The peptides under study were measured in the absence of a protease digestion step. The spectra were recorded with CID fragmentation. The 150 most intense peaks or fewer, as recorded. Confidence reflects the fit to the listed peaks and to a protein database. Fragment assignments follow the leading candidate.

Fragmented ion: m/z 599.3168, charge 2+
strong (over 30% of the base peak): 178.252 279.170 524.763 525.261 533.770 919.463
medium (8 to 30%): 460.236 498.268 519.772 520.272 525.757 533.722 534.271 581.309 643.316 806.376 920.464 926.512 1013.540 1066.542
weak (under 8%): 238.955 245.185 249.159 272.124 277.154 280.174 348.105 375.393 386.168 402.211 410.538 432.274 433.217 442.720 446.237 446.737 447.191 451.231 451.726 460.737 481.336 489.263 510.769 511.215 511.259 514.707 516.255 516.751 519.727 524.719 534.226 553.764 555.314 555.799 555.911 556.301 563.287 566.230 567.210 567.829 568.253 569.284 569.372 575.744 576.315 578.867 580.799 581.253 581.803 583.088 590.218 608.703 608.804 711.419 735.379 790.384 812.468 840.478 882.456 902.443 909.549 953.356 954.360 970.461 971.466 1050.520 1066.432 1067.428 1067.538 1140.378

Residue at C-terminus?
Residue: leucine or isoleucine (L/I).

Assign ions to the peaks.
279.170 y2+; 555.314 y4+; 711.419 y5+; 812.468 y6+; 926.512 y7+; 1013.540 y8+; 555.799 y9++; 272.124 b3+; 386.168 b4+; 643.316 b6+; 806.376 b7+; 919.463 b8+; 460.236 b8++; 1066.542 b9+; 533.770 b9++; 498.268 y8-H2O++; 902.443 b8-NH3+; 451.231 b8-H2O++; 451.726 b8-NH3++; 524.763 b9-H2O++; 249.159 int YL-CO; 277.154 int YL; 280.174 y2+ 13C; 460.737 b8++ 13C; 525.261 b9-H2O++ 13C; 534.271 b9++ 13C; 556.301 y9++ 13C; 920.464 b8+ 13C; 1067.538 b9+ 13C

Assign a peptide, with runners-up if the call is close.
SPSNTRYLFL [0.99]

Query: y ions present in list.
y2, y4, y5, y6, y7, y8 and y9.

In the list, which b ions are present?
b3, b4, b6, b7, b8 and b9.

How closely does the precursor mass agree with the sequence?
A theoretical m/z of 599.3168 puts the error at +0.1 ppm.

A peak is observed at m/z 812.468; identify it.
The peak at m/z 812.468 belongs to y6+, i.e. the last 6 residues (TRYLFL), charge 1+.